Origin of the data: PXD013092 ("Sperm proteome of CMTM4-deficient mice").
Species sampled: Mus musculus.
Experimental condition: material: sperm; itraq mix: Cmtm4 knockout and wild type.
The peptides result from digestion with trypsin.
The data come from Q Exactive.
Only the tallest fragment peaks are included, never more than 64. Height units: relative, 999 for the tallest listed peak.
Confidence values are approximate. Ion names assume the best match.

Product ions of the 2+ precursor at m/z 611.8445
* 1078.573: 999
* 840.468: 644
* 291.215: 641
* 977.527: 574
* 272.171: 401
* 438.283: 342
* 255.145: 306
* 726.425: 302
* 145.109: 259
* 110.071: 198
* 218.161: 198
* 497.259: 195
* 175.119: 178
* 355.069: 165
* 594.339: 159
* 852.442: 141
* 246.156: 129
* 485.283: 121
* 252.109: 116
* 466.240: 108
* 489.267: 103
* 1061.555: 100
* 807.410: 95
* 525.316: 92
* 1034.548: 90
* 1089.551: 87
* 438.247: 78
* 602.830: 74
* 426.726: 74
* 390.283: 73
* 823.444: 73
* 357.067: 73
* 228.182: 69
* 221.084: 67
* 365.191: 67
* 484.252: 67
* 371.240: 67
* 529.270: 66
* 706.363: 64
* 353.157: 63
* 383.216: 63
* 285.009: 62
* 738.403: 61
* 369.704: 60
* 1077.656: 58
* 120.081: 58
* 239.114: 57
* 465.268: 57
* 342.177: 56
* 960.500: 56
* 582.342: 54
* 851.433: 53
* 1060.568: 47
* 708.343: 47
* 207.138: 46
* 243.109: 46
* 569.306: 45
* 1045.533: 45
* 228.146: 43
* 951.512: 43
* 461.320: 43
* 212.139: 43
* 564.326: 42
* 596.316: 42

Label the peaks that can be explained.
110.071	imm(H)
145.109	whole tag
175.119	y1
218.161	a1
243.109	int QN
246.156	b1
252.109	int HN
255.145	y2-NH3
272.171	y2
342.177	int QNV
365.191	int HNI
369.704	b5^2+
371.240	y3
383.216	b2
426.726	b6^2+
485.283	y4
489.267	y8^2+
497.259	b3
596.316	y5-NH3
726.425	y6
738.403	b5
823.444	y7-NH3
840.468	y7
852.442	b6
951.512	b7
960.500	y8-NH3
977.527	y8

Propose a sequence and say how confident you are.
(itraq4)-THNIQNVPR
Confidence: 0.99